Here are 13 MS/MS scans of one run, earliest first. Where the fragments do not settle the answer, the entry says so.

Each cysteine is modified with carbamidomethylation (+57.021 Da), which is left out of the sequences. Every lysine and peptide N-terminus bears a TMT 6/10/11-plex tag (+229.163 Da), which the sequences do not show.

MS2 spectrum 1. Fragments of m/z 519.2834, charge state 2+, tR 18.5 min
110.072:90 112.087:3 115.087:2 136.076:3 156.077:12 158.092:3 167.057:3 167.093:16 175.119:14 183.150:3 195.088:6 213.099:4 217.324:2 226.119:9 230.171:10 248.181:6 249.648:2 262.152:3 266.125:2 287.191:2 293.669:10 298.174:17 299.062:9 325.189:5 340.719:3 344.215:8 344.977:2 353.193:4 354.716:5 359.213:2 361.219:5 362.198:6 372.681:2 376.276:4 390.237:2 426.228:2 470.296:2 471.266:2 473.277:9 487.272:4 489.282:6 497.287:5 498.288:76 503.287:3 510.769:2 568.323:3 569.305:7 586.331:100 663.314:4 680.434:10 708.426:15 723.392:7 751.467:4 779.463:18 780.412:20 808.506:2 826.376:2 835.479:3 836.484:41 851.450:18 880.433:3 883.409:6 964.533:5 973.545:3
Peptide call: EVFSGNR (low, 45%); alternatively GGSMRGSR with an M+1 precursor (very low, 10%)
Measured neutral mass: 1036.552 Da
Ions assigned for the first candidate: 112.087 = immonium R-17 | 158.092 = y1-17 | 175.119 = y1 | 230.171 = tag ion | 359.213 = b1 | 510.769 = precursor-17^2

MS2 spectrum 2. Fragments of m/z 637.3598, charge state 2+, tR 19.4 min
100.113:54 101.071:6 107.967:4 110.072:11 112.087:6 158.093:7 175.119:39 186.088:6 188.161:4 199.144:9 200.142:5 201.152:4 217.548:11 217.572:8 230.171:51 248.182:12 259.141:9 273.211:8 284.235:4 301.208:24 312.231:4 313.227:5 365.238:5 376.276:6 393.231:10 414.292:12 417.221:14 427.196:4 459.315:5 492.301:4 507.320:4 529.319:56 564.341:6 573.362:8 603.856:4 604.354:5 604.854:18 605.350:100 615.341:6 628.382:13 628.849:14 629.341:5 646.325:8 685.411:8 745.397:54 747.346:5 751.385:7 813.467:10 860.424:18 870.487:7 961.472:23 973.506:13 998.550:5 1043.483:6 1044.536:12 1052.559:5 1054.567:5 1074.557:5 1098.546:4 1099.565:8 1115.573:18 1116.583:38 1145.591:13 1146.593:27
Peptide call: AIDVGQGQTR (very high, 99%)
Protein's organism: Rattus norvegicus; Measured neutral mass: 1272.705 Da; Order not fixed by the main ion series: none
Ions assigned: 101.071 = immonium Q | 112.087 = immonium R-17 | 158.093 = y1-17 | 175.119 = y1 | 230.171 = tag ion | 259.141 = y2-17 | 273.211 = a1 | 301.208 = b1 | 414.292 = b2 | 529.319 = b3 | 628.382 = b4 | 628.849 = precursor-17^2 | 646.325 = y6 | 685.411 = b5 | 745.397 = y7 | 813.467 = b6 | 860.424 = y8 | 870.487 = b7 | 973.506 = y9 | 998.550 = b8

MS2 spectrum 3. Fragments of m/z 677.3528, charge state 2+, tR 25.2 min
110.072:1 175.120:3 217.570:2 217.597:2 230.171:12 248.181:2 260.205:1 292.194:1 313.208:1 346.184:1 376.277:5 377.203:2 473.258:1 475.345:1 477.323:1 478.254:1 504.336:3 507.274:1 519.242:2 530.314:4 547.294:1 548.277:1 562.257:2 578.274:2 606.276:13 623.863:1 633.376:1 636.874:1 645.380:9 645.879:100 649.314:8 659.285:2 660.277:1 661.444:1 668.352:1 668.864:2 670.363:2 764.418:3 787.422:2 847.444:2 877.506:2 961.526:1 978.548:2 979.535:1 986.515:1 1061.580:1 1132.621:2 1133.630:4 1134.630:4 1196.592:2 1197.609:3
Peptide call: SSSGLGEFNAR (high, 90%)
Protein's organism: Rattus norvegicus; Measured neutral mass: 1352.691 Da; Order not fixed by the main ion series: S1-G4, L5-E7, F8-A10
Ions assigned: 175.120 = y1 | 230.171 = tag ion | 473.258 = b3-18 | 507.274 = y4 | 548.277 = b4 | 668.352 = precursor-18^2 | 847.444 = b7

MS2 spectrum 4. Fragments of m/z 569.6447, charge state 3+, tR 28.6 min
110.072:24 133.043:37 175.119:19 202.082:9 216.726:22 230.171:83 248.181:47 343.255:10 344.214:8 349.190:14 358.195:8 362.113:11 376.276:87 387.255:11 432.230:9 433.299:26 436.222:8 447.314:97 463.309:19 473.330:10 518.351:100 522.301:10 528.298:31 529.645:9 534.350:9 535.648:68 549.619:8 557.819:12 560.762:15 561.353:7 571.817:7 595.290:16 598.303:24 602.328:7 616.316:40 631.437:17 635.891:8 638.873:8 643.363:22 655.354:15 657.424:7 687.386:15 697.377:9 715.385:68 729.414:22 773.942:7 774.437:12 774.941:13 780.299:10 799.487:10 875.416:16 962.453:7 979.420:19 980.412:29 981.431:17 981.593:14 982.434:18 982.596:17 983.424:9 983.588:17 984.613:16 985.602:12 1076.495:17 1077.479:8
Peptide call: DSPSVCSNLAAK (very high, 99%)
Protein's organism: Rattus norvegicus; Measured neutral mass: 1705.912 Da; Order not fixed by the main ion series: D1-S2, P3-S4
Ions assigned: 133.043 = immonium C(cam) | 230.171 = tag ion | 362.113 = CSN internal | 376.276 = y1 | 432.230 = b2 | 447.314 = y2 | 518.351 = y3 | 598.303 = b4-18 | 616.316 = b4 | 631.437 = y4 | 687.386 = a5 | 697.377 = b5-18 | 715.385 = b5 | 875.416 = b6 | 962.453 = b7 | 1076.495 = b8

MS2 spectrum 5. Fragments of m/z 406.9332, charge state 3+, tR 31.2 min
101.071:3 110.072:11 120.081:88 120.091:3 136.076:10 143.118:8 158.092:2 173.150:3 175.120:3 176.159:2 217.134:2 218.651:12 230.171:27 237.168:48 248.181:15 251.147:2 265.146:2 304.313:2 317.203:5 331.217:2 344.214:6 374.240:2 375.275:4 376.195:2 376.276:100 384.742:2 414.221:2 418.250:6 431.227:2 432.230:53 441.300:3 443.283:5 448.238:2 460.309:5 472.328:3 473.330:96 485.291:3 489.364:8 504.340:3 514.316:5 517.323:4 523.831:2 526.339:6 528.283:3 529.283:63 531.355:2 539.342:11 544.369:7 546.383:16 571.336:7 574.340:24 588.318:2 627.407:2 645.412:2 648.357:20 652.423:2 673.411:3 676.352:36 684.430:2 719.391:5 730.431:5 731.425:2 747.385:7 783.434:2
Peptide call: TSVGVGLK (very high, 99%)
Protein's organism: Rattus norvegicus; Measured neutral mass: 1217.778 Da; Order not fixed by the main ion series: none
Ions assigned: 230.171 = tag ion | 331.217 = b1 | 376.276 = y1 | 418.250 = b2 | 472.328 = y2-17 | 489.364 = y2 | 517.323 = b3 | 546.383 = y3 | 574.340 = b4 | 645.412 = a5 | 673.411 = b5 | 730.431 = b6
Likely also present: SDPFAPK/3 at m/z 407.24, with 432.230 = b2 | 473.330 = y2 | 529.283 = b3 | 544.369 = y3 | 676.352 = b4 | 747.385 = b5

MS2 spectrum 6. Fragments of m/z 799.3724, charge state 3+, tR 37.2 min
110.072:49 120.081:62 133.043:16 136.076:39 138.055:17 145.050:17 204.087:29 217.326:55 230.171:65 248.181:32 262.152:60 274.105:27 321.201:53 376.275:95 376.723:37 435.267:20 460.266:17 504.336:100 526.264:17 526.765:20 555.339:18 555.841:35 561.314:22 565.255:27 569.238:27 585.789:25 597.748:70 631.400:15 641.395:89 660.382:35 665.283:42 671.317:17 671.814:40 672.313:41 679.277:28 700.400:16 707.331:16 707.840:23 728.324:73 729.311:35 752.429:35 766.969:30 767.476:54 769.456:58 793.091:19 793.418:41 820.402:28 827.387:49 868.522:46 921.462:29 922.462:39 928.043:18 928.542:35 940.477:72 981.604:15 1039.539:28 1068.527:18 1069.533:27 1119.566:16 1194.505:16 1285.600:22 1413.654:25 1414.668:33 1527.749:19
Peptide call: HCFSCTDGYVLVYSTDSR (high, 90%)
Protein's organism: Rattus norvegicus; Measured neutral mass: 2395.095 Da; Order not fixed by the main ion series: H1-D7, S14-D16, S17-R18
Ions assigned: 110.072 = immonium H | 120.081 = immonium F | 133.043 = immonium C(cam) | 136.076 = immonium Y | 230.171 = tag ion | 262.152 = y2 | 274.105 = TDG internal | 565.255 = y5 | 569.238 = b7^2 | 597.748 = b8^2 | 679.277 = b9^2 | 728.324 = y6 | 827.387 = y7 | 922.462 = y8-18 | 940.477 = y8 | 1039.539 = y9 | 1194.505 = b8

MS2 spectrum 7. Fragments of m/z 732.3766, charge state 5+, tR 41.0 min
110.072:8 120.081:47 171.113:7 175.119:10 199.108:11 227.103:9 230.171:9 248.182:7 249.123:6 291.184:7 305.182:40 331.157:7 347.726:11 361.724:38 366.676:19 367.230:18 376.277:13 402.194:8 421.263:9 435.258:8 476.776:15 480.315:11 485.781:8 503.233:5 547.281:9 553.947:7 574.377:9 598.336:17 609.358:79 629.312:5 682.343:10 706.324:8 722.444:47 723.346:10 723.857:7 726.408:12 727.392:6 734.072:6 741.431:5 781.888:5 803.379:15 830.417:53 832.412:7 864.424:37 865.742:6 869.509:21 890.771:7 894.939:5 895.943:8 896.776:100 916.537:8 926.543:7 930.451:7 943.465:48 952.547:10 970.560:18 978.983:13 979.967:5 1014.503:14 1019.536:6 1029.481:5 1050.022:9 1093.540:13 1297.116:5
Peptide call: HLEIFTPPGGGHSAAAPEPAQPRPDAGGDFYLR (very high, 99%)
Measured neutral mass: 3656.847 Da; Order not fixed by the main ion series: P8-H12, A20-Q21, P22-D29, F30-L32
Ions assigned: 110.072 = immonium H | 120.081 = immonium F | 171.113 = TP-28 internal | 175.119 = y1 | 199.108 = TP internal | 227.103 = PE internal | 230.171 = tag ion | 249.123 = FT internal | 305.182 = b3^2 | 361.724 = b4^2 | 367.230 = b1 | 435.258 = b5^2 | 476.776 = b6-18^2 | 480.315 = b2 | 485.781 = b6^2 | 553.947 = y15^3 | 598.336 = y4 | 609.358 = b3 | 629.312 = y17^3 | 682.343 = y12^2 | 722.444 = b4 | 781.888 = y14^2 | 830.417 = y15^2 | 864.424 = y26^3 | 869.509 = b5 | 894.939 = y16^2 | 896.776 = y27^3 | 930.451 = y28^3 | 943.465 = y17^2 | 952.547 = b6-18 | 970.560 = b6 | 978.983 = y18^2 | 1014.503 = y19^2 | 1050.022 = y20^2 | 1093.540 = y21^2

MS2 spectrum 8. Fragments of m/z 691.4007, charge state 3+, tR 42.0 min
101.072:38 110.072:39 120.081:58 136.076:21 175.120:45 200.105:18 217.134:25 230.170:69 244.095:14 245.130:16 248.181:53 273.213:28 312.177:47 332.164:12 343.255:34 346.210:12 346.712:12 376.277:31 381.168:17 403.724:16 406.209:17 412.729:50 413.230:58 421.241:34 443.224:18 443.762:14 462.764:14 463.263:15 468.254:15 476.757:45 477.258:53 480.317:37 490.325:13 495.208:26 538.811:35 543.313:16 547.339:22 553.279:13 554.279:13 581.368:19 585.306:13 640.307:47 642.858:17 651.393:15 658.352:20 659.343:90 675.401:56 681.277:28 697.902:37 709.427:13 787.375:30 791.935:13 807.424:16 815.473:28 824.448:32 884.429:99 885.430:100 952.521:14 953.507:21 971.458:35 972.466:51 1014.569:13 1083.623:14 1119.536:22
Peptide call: ELITEAQAQAIGAGNK (high, 90%)
Protein's organism: Rattus norvegicus; Measured neutral mass: 2071.180 Da; Order not fixed by the main ion series: E1-E5, A6-Q7, A8-I11, G12-A13
Ions assigned: 101.072 = immonium Q | 230.170 = tag ion | 376.277 = y1 | 490.325 = y2 | 547.339 = y3 | 675.401 = y5 | 791.935 = y14-18^2 | 815.473 = b5 | 1014.569 = b7
Likely also present: LHTQDQFSPFSFSSGR/3 at m/z 690.68, with 175.120 = y1 | 480.317 = b2 | 640.307 = y6 | 787.375 = y7 | 824.448 = b5 | 884.429 = y8 | 971.458 = y9

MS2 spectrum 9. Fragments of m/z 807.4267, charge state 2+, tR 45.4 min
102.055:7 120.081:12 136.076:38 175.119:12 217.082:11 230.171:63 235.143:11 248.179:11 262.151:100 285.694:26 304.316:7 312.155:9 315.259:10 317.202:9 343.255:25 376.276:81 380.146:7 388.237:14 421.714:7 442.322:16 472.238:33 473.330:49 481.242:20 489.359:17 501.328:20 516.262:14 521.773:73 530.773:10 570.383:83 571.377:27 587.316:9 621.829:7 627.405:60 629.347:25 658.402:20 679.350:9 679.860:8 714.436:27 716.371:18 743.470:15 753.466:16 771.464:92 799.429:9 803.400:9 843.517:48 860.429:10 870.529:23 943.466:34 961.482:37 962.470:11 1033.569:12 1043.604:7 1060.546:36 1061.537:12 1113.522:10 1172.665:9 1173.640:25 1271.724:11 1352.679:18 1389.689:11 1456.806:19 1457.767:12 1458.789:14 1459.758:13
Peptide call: SAIIETYVMDSR (high, 90%)
Protein's organism: Rattus norvegicus; Measured neutral mass: 1612.839 Da; Order not fixed by the main ion series: I4-D10
Ions assigned: 102.055 = immonium E | 136.076 = immonium Y | 175.119 = y1 | 230.171 = tag ion | 262.151 = y2 | 317.202 = b1 | 388.237 = b2 | 473.330 = a3 | 501.328 = b3 | 1113.522 = y9 | 1352.679 = b10

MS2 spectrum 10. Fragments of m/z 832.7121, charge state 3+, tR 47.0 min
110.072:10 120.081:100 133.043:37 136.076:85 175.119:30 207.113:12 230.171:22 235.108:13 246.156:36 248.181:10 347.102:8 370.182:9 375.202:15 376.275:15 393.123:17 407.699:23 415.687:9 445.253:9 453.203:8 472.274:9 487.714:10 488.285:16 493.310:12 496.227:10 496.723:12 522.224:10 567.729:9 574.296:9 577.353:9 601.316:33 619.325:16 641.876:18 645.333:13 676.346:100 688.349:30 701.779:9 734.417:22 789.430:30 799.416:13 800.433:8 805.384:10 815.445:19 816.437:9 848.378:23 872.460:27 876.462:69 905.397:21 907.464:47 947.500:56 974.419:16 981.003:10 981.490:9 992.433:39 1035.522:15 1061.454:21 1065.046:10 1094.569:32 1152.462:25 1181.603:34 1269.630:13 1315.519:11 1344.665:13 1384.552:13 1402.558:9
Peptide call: NQESCGSCYSFASLGMLEAR (very high, 99%)
Protein's organism: Rattus norvegicus; Measured neutral mass: 2495.114 Da; Order not fixed by the main ion series: N1-Q2
Ions assigned: 120.081 = immonium F | 133.043 = immonium C(cam) | 136.076 = immonium Y | 175.119 = y1 | 207.113 = SF-28 internal | 230.171 = tag ion | 235.108 = SF internal | 246.156 = y2 | 375.202 = y3 | 472.274 = b2 | 488.285 = y4 | 601.316 = b3 | 619.325 = y5 | 676.346 = y6 | 688.349 = b4 | 789.430 = y7 | 848.378 = b5 | 876.462 = y8 | 905.397 = b6 | 947.500 = y9 | 974.419 = b7-18 | 992.433 = b7 | 1094.569 = y10 | 1152.462 = b8 | 1181.603 = y11 | 1315.519 = b9 | 1344.665 = y12 | 1384.552 = b10-18 | 1402.558 = b10

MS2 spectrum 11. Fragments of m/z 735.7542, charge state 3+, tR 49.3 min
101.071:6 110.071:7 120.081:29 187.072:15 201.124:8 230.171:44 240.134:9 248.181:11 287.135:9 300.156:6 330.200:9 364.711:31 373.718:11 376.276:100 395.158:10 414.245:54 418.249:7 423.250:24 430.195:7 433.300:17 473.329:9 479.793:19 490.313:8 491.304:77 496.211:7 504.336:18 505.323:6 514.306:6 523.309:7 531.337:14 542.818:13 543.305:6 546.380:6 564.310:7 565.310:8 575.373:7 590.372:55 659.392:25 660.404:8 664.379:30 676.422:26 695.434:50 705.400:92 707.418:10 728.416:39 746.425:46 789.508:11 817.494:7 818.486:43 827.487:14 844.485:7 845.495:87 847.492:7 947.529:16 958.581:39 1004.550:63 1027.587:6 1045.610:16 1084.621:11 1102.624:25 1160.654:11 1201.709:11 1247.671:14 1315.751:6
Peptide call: STLQSVISGVGELDVDK (very high, 99%)
Protein's organism: Rattus norvegicus; Measured neutral mass: 2204.241 Da; Order not fixed by the main ion series: S1-T2
Ions assigned: 101.071 = immonium Q | 187.072 = GE internal | 201.124 = IS internal | 230.171 = tag ion | 300.156 = GEL internal | 376.276 = y1 | 418.249 = b2 | 491.304 = y2 | 531.337 = b3 | 543.305 = y8-18^2 | 590.372 = y3 | 659.392 = b4 | 705.400 = y4 | 728.416 = b5-18 | 746.425 = b5 | 818.486 = y5 | 827.487 = b6-18 | 845.495 = b6 | 947.529 = y6 | 958.581 = b7 | 1004.550 = y7 | 1027.587 = b8-18 | 1045.610 = b8 | 1084.621 = b9-18 | 1102.624 = b9 | 1160.654 = y9 | 1201.709 = b10 | 1247.671 = y10

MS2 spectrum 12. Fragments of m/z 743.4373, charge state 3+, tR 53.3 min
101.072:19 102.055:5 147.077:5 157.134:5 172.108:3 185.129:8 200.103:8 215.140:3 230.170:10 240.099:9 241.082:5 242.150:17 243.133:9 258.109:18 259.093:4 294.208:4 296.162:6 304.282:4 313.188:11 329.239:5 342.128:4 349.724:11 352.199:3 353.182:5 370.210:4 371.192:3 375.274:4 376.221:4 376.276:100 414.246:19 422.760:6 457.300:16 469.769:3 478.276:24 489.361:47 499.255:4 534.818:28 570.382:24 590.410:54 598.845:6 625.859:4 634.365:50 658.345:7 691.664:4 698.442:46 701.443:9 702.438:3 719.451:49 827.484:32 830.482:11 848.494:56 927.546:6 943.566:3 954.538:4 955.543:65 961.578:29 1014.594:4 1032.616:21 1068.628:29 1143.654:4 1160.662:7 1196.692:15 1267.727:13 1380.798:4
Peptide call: VQLQEQLQALEETLK (very high, 99%)
Protein's organism: Rattus norvegicus; Measured neutral mass: 2227.290 Da; Order not fixed by the main ion series: none
Ions assigned: 101.072 = immonium Q | 102.055 = immonium E | 157.134 = AL-28 internal | 172.108 = QA-28 internal | 185.129 = AL internal | 200.103 = QA internal | 215.140 = TL internal | 230.170 = tag ion | 240.099 = QE-18 internal | 241.082 = EE-18 internal | 242.150 = QL internal | 243.133 = LE internal | 258.109 = QE internal | 259.093 = EE internal | 313.188 = LQA internal | 329.239 = b1 | 353.182 = LQE-18 internal | 370.210 = QLQ internal | 371.192 = LQE internal | 376.276 = y1 | 457.300 = b2 | 489.361 = y2 | 499.255 = QLQE internal | 570.382 = b3 | 590.410 = y3 | 698.442 = b4 | 701.443 = y4-18 | 719.451 = y4 | 827.484 = b5 | 830.482 = y5-18 | 848.494 = y5 | 927.546 = a6 | 943.566 = y6-18 | 955.543 = b6 | 961.578 = y6 | 1032.616 = y7 | 1068.628 = b7 | 1143.654 = y8-17 | 1196.692 = b8 | 1267.727 = b9 | 1380.798 = b10

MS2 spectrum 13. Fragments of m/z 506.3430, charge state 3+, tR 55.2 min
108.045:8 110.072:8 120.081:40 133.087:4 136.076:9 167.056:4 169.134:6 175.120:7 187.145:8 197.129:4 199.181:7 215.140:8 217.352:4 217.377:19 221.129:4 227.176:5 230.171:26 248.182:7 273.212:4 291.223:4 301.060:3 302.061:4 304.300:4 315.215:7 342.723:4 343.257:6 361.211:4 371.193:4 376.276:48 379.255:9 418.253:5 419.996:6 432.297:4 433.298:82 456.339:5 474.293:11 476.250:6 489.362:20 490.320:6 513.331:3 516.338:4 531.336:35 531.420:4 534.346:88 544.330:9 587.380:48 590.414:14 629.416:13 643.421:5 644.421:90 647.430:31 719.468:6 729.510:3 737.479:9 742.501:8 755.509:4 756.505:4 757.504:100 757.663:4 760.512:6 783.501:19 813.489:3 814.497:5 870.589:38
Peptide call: STLLLLLTGK (very high, 99%)
Measured neutral mass: 1516.007 Da; Order not fixed by the main ion series: S1-T2
Ions assigned: 187.145 = TL-28 internal | 197.129 = TL-18 internal | 199.181 = LL-28 internal | 215.140 = TL internal | 227.176 = LL internal | 230.171 = tag ion | 315.215 = y4-18^2 | 376.276 = y1 | 418.253 = b2 | 433.298 = y2 | 516.338 = y3-18 | 531.336 = b3 | 534.346 = y3 | 629.416 = y4-18 | 644.421 = b4 | 647.430 = y4 | 729.510 = a5 | 742.501 = y5-18 | 757.504 = b5 | 760.512 = y5 | 870.589 = b6
Likely also present: MLLPVFTLK/3 at m/z 507.33, with 474.293 = b2 | 489.362 = y2 | 587.380 = b3 | 590.414 = y3 | 737.479 = y4 | 783.501 = b5

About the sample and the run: Sample from Rattus norvegicus. Conditions of this sample: material: adenohypophysis; multiplexed conditions: negative control and GnRH (gonadorelin) treated. The digestion used trypsin. Setup: Q Exactive HF, HCD.